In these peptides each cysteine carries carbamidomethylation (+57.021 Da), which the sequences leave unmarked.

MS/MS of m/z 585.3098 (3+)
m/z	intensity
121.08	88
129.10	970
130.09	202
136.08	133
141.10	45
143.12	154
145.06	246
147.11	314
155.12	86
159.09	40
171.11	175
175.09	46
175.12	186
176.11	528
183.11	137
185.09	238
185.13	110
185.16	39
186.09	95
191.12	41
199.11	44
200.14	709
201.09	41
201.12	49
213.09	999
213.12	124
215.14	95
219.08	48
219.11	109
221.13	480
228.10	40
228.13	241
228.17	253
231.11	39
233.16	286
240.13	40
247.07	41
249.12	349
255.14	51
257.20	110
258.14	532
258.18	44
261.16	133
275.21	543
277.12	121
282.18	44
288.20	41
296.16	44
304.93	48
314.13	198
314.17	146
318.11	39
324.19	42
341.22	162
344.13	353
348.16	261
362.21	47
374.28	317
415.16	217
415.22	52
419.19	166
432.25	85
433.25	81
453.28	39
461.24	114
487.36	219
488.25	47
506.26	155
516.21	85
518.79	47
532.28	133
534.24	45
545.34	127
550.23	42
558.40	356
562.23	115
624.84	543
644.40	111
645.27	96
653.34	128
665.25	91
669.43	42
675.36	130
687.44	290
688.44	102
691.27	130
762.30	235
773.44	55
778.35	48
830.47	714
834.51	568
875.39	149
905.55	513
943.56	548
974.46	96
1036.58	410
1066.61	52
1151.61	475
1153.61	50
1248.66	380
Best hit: SGLFTPDMAFEAIVKK, confident, 99%
Modifications: none
Theoretical neutral mass: 1752.9120 Da
Precursor mass error: -2.5 ppm
Intensity explained: 49%
Cleavages seen: 14 of 15
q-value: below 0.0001
Protein match: dynamin GTPase (DPMN_149681, A0A9D4J4X5)
Residues: 346-361
Species: Dreissena polymorpha
Precursor neutral mass: 1752.908 Da
Assignments:
y1-H2O	129.10
y7	834.51
y2	275.21
y11^2	624.84
b3	258.14
y8	905.55
y10	1151.61
y9	1036.58
y11	1248.66
y5	558.40
int PDM	344.13
y3	374.28
y1	147.11
y6	687.44
int AFE	348.16
b2	145.06
y4	487.36
int PDMA	415.16
y1-NH3	130.09
int TPD	314.13
int AFEA	419.19
b5	506.26
int EAI	314.17
int PDMAFE	691.27
y12^2	675.36
int PDMAF	562.23
int FEAI	461.24
y2-H2O	257.20
y9^2	518.79
int LFT	362.21
b5-H2O	488.25
y2-NH3	258.18
int EAI-H2O	296.16
y6-H2O	669.43
b3-H2O	240.13
int DMA	318.11
y8^2	453.28

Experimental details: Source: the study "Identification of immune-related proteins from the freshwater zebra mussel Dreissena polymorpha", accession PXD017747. The origin of the sample is Dreissena polymorpha. Proteolysis was carried out with trypsin. Mass spectrometer: Q Exactive HF.